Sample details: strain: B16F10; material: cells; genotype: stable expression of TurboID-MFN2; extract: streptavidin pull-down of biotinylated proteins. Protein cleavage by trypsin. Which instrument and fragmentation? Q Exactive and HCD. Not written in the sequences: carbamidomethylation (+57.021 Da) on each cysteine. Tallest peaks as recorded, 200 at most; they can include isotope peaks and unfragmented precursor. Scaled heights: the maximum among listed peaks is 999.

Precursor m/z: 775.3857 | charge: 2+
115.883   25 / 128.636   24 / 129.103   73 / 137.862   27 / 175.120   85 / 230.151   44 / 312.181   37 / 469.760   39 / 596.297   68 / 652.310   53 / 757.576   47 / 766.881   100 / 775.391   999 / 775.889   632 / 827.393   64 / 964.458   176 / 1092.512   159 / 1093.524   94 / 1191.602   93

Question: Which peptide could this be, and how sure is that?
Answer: TKEVQHNCQLHR (prob. 0.99)

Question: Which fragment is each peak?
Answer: 175.120 y1, 230.151 b2, 312.181 y2, 596.297 y9 2+, 652.310 y10-NH3 2+, 766.881 parent-NH3 2+, 775.391 parent 2+, 775.889 parent 2+ isotope, 827.393 y6, 964.458 y7, 1092.512 y8, 1093.524 y8 isotope, 1191.602 y9

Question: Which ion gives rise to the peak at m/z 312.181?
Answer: m/z: 312.181 | Ion: y2 | Description: the last 2 residues (HR), charge 1+

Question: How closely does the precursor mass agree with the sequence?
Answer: Expected m/z 775.3862; deviation -0.7 ppm.

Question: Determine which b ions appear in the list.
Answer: b2.

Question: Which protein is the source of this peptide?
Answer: PTB domain-containing engulfment adapter protein 1 (Gulp1, Q8K2A1), residues 86 to 97.